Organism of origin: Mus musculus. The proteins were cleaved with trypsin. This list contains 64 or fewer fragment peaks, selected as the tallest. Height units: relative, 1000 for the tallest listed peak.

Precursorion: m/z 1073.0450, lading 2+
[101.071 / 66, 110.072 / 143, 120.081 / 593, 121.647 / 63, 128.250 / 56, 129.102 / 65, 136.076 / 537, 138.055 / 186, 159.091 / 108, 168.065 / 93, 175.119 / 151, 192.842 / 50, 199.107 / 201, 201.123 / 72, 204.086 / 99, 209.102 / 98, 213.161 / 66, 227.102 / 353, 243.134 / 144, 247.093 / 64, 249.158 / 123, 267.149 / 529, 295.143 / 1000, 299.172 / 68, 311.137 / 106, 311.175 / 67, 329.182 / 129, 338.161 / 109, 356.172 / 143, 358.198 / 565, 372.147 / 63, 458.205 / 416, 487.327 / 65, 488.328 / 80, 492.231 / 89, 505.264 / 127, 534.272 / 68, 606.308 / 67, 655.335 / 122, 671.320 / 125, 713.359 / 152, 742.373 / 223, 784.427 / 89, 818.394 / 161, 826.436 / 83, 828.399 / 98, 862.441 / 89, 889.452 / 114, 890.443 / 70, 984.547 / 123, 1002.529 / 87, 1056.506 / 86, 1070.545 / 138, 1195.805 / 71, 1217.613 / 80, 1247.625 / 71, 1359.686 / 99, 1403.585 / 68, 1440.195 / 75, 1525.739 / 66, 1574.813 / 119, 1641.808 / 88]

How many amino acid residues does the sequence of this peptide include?
17 residues in total.

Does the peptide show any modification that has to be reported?
No.

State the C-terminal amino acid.
It is leucine or isoleucine (L/I).

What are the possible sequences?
{"FFYISQLAYWLHAFPEL": 0.99}

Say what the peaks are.
- 101.071: imm(Q)
- 110.072: imm(H)
- 120.081: imm(F)
- 136.076: imm(Y)
- 159.091: imm(W)
- 199.107: internal-PE-CO
- 201.123: internal-IS
- 209.102: internal-HA
- 227.102: internal-PE
- 243.134: y2-H2O
- 267.149: a2
- 295.143: b2
- 311.137: internal-FY
- 329.182: internal-ISQ
- 356.172: internal-HAF
- 358.198: y3
- 458.205: b3
- 505.264: y4
- 534.272: internal-LAYW
- 713.359: y6
- 826.436: y7
- 1359.686: y11
- 1574.813: y13

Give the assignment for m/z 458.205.
For m/z 458.205, the assignment is b3: the first 3 residues (FFY), charge 1+.

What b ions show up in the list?
b2 and b3.

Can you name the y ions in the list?
y3, y4, y6, y7, y11 and y13.